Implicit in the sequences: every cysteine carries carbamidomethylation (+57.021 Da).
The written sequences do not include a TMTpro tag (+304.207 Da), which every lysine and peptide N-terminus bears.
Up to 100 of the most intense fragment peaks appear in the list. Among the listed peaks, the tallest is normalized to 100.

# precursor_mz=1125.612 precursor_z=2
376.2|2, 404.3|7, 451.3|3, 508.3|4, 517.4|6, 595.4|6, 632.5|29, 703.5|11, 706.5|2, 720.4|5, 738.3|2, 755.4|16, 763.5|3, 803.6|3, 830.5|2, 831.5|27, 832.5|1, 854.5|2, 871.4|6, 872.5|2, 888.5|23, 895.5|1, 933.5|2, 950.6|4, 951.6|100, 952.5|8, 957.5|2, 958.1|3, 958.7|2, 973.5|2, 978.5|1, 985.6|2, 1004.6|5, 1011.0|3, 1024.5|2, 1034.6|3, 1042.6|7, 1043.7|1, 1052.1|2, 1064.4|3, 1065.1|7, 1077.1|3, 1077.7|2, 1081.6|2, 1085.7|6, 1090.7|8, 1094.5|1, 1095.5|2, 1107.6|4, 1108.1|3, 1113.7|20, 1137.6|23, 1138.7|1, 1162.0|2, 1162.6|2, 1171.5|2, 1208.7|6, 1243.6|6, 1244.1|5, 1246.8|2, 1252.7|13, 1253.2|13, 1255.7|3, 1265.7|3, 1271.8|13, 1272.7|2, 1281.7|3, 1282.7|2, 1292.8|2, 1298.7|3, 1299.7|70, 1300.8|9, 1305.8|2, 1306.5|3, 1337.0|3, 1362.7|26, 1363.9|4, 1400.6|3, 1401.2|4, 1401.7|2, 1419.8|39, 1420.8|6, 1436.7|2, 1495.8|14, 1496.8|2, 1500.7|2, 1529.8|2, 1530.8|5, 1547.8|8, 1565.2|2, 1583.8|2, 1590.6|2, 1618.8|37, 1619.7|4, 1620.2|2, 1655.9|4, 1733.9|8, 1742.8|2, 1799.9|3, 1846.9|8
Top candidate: VLDAQGPGAWPVCSGK 0.99
Mods: only the fixed ones; Molecular formula: C88[13C]14H162N22[15N]4O28S; Theoretical neutral mass: 2249.2124 Da; Intensity explained: 78%; Cleavages seen: 15 of 15; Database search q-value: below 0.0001; Precursor neutral mass: 2249.209 Da
Peak labels:
* 951.6 = y6
* 1299.7 = b10
* 1419.8 = y11
* 1618.8 = y13
* 632.5 = b3
* 831.5 = b5
* 1362.7 = y10
* 888.5 = b6
* 1137.6 = y7
* 1113.7 = b9
* 755.4 = y4
* 1495.8 = b12
* 1271.8 = a10
* 703.5 = b4
* 1300.8 = b10+i
* 952.5 = y6+i
* 1846.9 = y15
* 1547.8 = y12
* 1733.9 = y14
* 1042.6 = b8
* 404.3 = b1
* 1420.8 = y11+i
* 1208.7 = y8
* 1085.7 = a9
* 871.4 = b6-17
* 595.4 = y3
* 517.4 = b2
* 1530.8 = y12-17
* 508.3 = y2
* 1619.7 = y13+i
* 1363.9 = y10+i
* 1655.9 = b13
* 1281.7 = b10-18
* 1265.7 = y9
* 1799.9 = b15
* 803.6 = a5
* 451.3 = y1
* 1024.5 = b8-18
* 854.5 = y5
* 985.6 = b7
* 1496.8 = b12+i
* 872.5 = b6-17+i
* 832.5 = b5+i
* 1043.7 = b8+i
* 1138.7 = y7+i

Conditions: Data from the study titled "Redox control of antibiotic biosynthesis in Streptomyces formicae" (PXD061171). The analysed material came from Streptomyces formicae. The sample: material: whole-cell biomass; medium: SFM agar; time: 5 days growth. Digest: trypsin. Instrument used: Orbitrap Eclipse. Fragmentation used: CID. The fragment scans are low resolution (about ±0.5 m/z).